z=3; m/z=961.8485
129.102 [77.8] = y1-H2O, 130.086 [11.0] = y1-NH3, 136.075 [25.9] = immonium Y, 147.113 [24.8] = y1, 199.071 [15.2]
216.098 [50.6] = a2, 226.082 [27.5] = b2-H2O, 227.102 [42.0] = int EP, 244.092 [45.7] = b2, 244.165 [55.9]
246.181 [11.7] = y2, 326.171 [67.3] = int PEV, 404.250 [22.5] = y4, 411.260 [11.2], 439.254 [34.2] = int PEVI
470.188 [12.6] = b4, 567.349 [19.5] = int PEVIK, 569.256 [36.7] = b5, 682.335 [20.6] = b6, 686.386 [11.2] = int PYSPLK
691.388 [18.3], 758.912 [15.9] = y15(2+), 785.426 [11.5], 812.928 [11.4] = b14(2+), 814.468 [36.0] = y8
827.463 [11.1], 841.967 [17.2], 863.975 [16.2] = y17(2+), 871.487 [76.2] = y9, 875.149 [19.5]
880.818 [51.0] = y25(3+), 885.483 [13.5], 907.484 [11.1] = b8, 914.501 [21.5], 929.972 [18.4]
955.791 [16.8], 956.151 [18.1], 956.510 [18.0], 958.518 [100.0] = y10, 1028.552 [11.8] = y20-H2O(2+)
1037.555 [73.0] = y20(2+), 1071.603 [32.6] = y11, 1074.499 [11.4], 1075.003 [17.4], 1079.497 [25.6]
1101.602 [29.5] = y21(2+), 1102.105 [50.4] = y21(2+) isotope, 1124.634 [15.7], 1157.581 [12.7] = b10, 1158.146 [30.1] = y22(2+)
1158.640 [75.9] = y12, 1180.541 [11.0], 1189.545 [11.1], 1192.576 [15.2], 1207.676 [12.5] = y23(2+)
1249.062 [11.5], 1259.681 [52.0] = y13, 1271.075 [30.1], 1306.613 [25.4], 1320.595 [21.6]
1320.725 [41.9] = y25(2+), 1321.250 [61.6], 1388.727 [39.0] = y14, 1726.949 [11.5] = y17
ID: NEPEVIKPYSPLKETSLSGPEALSAVK
Estimated confidence: firm, 99%
Other candidates: none in contention
Mods: none | Molecular formula: C129H211N31O43 | Calculated monoisotopic mass: 2882.5277 Da | Error: -1.4 ppm | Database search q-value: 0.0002 | Source protein: Cardiomyopathy-associated protein 5 (CMYA5, Q8N3K9) | Position in protein: 1274-1300 | Observed mass: 2882.524 Da | Residues whose order the peaks leave open: N1-E2, P3-E4, Y9-S10, P11-L12, P20-L23, S24-A25

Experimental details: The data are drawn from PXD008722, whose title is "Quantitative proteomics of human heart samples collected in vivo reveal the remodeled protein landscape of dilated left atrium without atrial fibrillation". The sample was taken from Homo sapiens. Conditions of this sample: material: right atrium biopsy; clinical group: mitral valve regurgitation; fraction: 8. enzyme=trypsin. The measurements used Q Exactive as the mass spectrometer and HCD for fragmentation.